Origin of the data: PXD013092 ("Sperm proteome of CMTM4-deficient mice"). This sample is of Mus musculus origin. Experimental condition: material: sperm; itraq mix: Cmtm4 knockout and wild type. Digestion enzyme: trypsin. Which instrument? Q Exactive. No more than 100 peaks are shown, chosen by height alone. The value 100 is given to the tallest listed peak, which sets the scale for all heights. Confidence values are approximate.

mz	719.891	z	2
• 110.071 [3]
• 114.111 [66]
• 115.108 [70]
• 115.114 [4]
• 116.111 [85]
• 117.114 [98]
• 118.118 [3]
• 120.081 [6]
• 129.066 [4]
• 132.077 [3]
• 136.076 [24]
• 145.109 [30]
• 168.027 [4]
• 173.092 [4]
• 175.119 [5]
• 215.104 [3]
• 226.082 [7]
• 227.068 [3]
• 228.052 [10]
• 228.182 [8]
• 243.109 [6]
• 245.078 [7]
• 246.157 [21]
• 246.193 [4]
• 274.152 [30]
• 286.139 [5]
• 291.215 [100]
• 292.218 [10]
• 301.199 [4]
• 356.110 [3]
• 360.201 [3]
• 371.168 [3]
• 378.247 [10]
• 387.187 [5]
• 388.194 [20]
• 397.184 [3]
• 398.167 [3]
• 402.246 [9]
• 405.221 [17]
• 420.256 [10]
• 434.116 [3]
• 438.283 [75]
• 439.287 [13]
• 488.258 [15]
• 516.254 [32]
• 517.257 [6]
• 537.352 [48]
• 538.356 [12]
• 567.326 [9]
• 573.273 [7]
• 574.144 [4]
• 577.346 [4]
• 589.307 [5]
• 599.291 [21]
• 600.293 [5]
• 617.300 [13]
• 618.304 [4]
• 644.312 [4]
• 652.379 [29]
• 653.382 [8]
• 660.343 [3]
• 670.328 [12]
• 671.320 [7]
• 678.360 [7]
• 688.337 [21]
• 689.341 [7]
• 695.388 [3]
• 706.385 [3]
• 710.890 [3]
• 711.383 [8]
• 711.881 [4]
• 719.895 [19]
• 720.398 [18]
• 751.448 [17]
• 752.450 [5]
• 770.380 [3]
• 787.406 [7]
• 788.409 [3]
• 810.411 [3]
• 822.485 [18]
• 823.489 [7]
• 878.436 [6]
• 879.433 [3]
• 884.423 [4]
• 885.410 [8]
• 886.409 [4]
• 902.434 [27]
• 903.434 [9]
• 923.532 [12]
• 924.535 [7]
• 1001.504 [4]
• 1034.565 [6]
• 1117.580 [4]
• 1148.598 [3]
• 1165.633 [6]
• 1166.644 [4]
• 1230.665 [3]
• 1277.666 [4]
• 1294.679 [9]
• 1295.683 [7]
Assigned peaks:
114.11: tag reporter
115.11: tag reporter
115.11: tag reporter
116.11: tag reporter
117.11: tag reporter
118.12: tag reporter 13C
120.08: imm. F
145.11: cleaved tag
173.09: internal-TA
215.10: internal-VD
243.11: internal-NQ
246.16: a(1)
274.15: b(1)
286.14: internal-AVD
291.22: y(1)
292.22: y(1) 13C
360.20: a(2)
371.17: b(2)-NH3
387.19: internal-TAVD
388.19: b(2)
438.28: y(2)
439.29: y(2) 13C
488.26: a(3)
516.25: b(3)
517.26: b(3) 13C
537.35: y(3)
538.36: y(3) 13C
589.31: a(4)
599.29: b(4)-H2O
600.29: b(4)-H2O 13C
617.30: b(4)
618.30: b(4) 13C
652.38: y(4)
653.38: y(4) 13C
660.34: a(5)
670.33: b(5)-H2O
688.34: b(5)
689.34: b(5) 13C
710.89: p-H2O++
711.38: p-NH3++
711.88: p-NH3++ 13C
719.90: p++
720.40: p++ 13C
751.45: y(5)
752.45: y(5) 13C
770.38: b(6)-NH3
787.41: b(6)
788.41: b(6) 13C
822.49: y(6)
823.49: y(6) 13C
884.42: b(7)-H2O
885.41: b(7)-NH3
886.41: b(7)-NH3 13C
902.43: b(7)
903.43: b(7) 13C
923.53: y(7)
924.54: y(7) 13C
1001.50: b(8)
1034.57: y(8)-NH3
1148.60: y(9)-NH3
1165.63: y(9)
1166.64: y(9) 13C
Peptide: (+144.10)-ENQTAVDVFK(+144.10)
Conf.: almost certain
Calculated monoisotopic mass: 1437.7707 Da
Cleavages seen: 9 of 9
Protein's organism: Mus musculus
Observed mass: 1437.767 Da
Stretches of unproven order: none